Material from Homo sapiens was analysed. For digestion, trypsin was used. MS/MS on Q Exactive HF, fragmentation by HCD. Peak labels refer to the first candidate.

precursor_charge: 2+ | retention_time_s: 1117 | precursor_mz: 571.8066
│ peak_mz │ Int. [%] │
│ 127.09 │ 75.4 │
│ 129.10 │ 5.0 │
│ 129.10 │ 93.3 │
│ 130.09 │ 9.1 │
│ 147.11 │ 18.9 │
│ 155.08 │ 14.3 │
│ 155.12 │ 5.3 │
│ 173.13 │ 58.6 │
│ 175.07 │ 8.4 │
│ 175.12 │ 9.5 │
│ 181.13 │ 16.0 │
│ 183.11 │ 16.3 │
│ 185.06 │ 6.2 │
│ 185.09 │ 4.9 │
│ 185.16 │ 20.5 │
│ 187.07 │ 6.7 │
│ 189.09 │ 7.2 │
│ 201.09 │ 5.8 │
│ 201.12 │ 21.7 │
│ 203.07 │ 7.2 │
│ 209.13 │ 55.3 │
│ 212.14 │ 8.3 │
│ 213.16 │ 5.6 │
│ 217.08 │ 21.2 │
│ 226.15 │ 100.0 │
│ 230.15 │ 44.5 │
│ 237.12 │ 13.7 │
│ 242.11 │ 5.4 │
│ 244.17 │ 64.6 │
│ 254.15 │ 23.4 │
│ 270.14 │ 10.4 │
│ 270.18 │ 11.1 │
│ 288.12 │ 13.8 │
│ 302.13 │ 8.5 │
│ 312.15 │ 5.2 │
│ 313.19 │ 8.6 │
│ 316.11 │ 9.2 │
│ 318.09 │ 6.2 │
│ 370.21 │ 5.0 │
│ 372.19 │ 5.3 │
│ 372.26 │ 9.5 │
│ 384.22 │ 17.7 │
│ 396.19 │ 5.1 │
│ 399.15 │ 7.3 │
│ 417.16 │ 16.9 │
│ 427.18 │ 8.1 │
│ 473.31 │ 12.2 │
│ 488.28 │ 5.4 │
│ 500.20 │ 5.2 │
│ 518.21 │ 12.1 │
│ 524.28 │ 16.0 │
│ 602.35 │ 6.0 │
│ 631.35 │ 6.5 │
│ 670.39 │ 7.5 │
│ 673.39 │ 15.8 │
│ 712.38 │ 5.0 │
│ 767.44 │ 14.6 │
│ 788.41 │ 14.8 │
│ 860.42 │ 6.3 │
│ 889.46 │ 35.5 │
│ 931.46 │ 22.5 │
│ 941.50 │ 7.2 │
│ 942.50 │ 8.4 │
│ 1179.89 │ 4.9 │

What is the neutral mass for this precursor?
1141.599 Da = 2 × (m/z − 1.00728).

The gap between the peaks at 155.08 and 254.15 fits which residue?
A gap of 99.07 fits valine (V), residue mass 99.07.

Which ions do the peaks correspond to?
147.11: y(1) | 244.17: y(2) | 372.26: y(3) | 473.31: y(4) | 602.35: y(5) | 673.39: y(6) | 788.41: y(7) | 889.46: y(8) | 155.08: b(1) | 254.15: b(2) | 129.10: y(1)-H2O | 130.09: y(1)-NH3 | 237.12: b(2)-NH3 | 127.09: a(1) | 226.15: a(2) | 288.12: internal TDA | 302.13: internal AET | 316.11: internal DAE | 417.16: internal TDAE

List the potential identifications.
1. (+26.02)-QVTDAETKPK	85%

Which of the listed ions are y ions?
y1, y2, y3, y4, y5, y6, y7 and y8.

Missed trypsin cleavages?
No, none.

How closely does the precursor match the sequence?
The deviation from the calculated m/z of 571.8062 is +0.7 ppm.